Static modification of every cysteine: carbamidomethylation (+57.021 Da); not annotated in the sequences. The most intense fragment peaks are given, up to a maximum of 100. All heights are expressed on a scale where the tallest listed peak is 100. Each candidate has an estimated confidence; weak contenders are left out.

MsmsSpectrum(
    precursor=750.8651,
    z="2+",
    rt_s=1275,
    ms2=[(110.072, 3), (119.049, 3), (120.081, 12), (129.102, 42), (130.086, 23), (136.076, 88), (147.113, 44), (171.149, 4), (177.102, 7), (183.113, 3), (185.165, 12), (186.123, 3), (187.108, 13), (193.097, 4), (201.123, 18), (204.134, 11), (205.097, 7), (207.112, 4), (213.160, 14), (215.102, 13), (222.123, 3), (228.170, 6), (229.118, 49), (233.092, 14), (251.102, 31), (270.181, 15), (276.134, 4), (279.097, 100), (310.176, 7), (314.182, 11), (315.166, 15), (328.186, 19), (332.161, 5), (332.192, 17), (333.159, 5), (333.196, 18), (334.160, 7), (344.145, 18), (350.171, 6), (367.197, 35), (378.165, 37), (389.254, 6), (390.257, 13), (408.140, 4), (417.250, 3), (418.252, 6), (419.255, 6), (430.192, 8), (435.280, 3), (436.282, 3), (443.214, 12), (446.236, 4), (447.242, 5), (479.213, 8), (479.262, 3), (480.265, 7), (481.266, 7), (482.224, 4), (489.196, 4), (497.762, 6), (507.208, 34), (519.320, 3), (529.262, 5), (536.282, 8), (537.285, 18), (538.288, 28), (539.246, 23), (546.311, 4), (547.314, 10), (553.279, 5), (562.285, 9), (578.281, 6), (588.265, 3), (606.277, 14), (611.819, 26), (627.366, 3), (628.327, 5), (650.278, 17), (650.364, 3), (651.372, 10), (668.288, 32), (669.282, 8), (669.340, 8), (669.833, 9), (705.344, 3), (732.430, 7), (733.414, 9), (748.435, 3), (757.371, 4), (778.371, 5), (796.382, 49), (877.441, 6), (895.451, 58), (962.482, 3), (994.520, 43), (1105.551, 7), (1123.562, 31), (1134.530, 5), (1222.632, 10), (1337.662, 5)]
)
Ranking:
* YDVEVVKEGDGYK [99%]
Mods: none
Formula: C67H101N15O24
Calculated monoisotopic mass: 1499.7144 Da
Intensity explained: 71%
Cleavages seen: 12 of 12
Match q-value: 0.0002
Observed mass: 1499.716 Da
Stretches of unproven order: none
Labelled peaks: b2+ (279.097); Y immonium (136.076); y8+ (895.451); internal VE (229.118); y7+ (796.382); y1+ (147.113); y9+ (994.520); y1-H2O+ (129.102); b3+ (378.165); y3+ (367.197); b4+ (507.208); y6+ (668.288); a2+ (251.102); y10+ (1123.562); y11++ (611.819); y5+ (539.246); y1-NH3+ (130.086); internal VEV (328.186); internal DVE (344.145); internal VE-CO (201.123); y6-H2O+ (650.278); internal KEG (315.166); b5+ (606.277); internal DV-CO (187.108); internal DV (215.102); internal DVEV (443.214); y11+ (1222.632); y10++ (562.285); a4+ (479.213); internal KEGD (430.192); y10-H2O+ (1105.551); y2+ (310.176); internal VK (228.170); y9++ (497.762); y8-H2O+ (877.441); a3+ (350.171); a5+ (578.281); y10-H2O++ (553.279); b10+ (1134.530); y7-H2O+ (778.371); y12+ (1337.662); b4-H2O+ (489.196); y4+ (482.224); b5-H2O+ (588.265); b8+ (962.482); b6+ (705.344)

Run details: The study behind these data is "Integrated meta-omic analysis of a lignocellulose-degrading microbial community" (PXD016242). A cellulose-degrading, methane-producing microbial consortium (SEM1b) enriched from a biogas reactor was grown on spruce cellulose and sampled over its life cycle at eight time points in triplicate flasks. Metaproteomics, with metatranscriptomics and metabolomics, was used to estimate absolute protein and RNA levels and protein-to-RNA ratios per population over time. Experimental condition: organism: SEM1b microbial consortium (Ruminiclostridium thermocellum, Coprothermobacter proteolyticus, Methanothermobacter thermautotrophicus and others); material: cells from culture; medium: spruce cellulose medium; time: 23 h. Digestion of the proteins employed trypsin. Acquisition details: instrument Q Exactive, fragmentation HCD.